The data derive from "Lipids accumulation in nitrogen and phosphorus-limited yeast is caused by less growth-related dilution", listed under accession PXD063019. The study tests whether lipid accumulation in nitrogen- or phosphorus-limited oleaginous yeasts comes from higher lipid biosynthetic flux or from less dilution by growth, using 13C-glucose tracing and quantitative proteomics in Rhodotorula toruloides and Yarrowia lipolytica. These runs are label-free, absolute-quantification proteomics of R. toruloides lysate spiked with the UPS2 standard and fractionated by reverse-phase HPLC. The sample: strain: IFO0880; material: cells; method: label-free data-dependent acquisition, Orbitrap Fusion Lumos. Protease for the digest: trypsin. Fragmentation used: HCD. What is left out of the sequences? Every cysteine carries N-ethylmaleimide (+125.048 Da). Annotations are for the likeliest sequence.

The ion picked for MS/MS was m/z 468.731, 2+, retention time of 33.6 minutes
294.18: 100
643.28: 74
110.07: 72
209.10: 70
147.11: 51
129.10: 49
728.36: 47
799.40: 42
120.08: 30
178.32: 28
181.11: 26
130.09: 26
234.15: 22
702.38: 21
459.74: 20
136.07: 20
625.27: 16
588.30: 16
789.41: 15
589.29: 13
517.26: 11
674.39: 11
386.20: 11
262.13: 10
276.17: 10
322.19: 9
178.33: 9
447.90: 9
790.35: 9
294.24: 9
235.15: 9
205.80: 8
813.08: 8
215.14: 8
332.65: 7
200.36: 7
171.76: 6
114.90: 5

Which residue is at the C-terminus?
Lysine (K).

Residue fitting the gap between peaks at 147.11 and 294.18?
A residue mass of 147.07, that of phenylalanine (F), matches the observed gap of 147.07.

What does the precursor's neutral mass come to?
A neutral mass of 935.447 Da follows from (m/z − 1.00728) × 2.

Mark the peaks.
y1 147.11 | y2 294.18 | y6 728.36 | y7 799.40 | b2 209.10 | b6 643.28 | b7 790.35 | y1-H2O 129.10 | y1-NH3 130.09 | y2-H2O 276.17 | b3-H2O 262.13 | b6-H2O 625.27 | a2 181.11 | imm. H 110.07 | imm. F 120.08

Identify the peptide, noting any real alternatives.
  HAATFDFK, fairly high

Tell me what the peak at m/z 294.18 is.
m/z 294.18 is due to y2, that is, the last 2 residues (FK), charge 1+.